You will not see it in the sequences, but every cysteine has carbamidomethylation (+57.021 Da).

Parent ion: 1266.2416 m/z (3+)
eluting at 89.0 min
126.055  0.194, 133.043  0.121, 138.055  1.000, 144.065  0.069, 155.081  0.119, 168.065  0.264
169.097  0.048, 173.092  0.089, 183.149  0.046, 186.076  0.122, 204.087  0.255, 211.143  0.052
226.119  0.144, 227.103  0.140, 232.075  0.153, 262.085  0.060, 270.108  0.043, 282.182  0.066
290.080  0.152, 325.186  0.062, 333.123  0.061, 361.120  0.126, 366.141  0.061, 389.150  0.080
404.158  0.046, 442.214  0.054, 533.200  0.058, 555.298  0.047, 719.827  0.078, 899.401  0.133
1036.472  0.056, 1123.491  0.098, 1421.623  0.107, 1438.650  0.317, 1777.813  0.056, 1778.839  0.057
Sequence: ATACEVNPLACLSQTATCAPEIPAFSHGGFAYRDN (toss-up, 60%)
Interpreted peaks:
y13: 1438.650
b3-H2O: 226.119
y8: 899.401
int(ACE): 361.120
Imm-C(cam): 133.043
b2-H2O: 155.081
y13-NH3: 1421.623
y10: 1123.491
b2: 173.092
int(CEV): 389.150
y13^2: 719.827
int(PLA): 282.182
int(NPL): 325.186
int(TAC): 333.123
b5: 533.200
y16: 1777.813
int(PLAC): 442.214
int(PLACL): 555.298
b4: 404.158

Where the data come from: Taxonomy: Mus musculus. The study maps site-specific N-glycoforms across six mouse tissues (kidney, liver, pancreas, spleen, stomach, testis) to compare glycan heterogeneity between tissues. It uses an MS1-based glycopeptide detection method (Glyco-RIDGE). Glycopeptides were desialylated and some were fractionated on reversed-phase (ODS) before LC-MS. The sample: material: stomach. Protein digestion was performed with trypsin. The spectra were recorded on LTQ Orbitrap Velos.